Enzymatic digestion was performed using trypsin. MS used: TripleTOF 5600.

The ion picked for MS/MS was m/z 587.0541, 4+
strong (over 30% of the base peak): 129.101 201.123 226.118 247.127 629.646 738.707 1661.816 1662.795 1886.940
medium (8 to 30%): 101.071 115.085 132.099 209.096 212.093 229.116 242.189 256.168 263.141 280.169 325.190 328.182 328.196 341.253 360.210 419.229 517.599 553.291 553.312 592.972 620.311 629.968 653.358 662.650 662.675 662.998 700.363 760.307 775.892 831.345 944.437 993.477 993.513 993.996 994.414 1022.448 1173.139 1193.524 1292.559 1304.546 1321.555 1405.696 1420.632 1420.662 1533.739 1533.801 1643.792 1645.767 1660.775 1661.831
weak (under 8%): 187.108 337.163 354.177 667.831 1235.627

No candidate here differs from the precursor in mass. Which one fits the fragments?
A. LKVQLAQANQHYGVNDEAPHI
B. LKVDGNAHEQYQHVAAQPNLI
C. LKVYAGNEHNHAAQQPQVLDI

The peptide is LKVYAGNEHNHAAQQPQVLDI (C).

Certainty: 98%
Interpreted peaks: b15 = 1661.82; y2 = 247.13; internal-QP = 226.12; b17+++ = 629.65; b17 = 1886.94; b20+++ = 738.71; b14 = 1533.74; y1 = 132.10; y2-H2O = 229.12; b13 = 1405.70; b2 = 242.19; b3 = 341.25; b19+++ = 700.36; b18++ = 993.51; b18+++ = 662.68; b15-H2O = 1643.79; Imm-Q = 101.07; internal-VY = 263.14; y3 = 360.21; internal-QQP = 354.18; b12++ = 667.83